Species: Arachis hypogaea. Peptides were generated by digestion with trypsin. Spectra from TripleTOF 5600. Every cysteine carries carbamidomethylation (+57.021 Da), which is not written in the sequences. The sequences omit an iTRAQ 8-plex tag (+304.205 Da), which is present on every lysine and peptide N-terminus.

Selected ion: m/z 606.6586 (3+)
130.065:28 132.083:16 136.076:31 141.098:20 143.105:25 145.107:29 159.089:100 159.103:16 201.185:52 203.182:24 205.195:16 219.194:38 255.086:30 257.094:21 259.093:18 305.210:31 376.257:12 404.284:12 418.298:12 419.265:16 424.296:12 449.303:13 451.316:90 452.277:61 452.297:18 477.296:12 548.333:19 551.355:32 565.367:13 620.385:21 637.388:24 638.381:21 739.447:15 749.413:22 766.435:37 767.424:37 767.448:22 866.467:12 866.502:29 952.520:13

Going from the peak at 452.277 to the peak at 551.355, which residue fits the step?
Gap of 99.078 observed, consistent with residue mass 99.068 for valine (V).

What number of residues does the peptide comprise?
9 amino acid residues.

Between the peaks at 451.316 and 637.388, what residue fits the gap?
The spacing of 186.072 matches tryptophan (W), whose residue mass is 186.079.

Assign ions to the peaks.
451.316 is y1, 637.388 is y2, 766.435 is y3, 952.520 is y4, 452.277 is b1, 551.355 is b2, 638.381 is b3, 767.424 is b4, 866.502 is b5, 749.413 is b4-H2O, 159.089 is imm W

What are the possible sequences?
1. FVSEVWEWK	0.99

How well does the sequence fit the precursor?
The calculated m/z comes out at 606.6731, for an error of -23.8 ppm.

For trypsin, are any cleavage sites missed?
The peptide contains none.

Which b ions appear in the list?
b1, b2, b3, b4 and b5.

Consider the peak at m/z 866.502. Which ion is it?
The ion b5 gives the peak at m/z 866.502; it corresponds to the first 5 residues (FVSEV), charge 1+.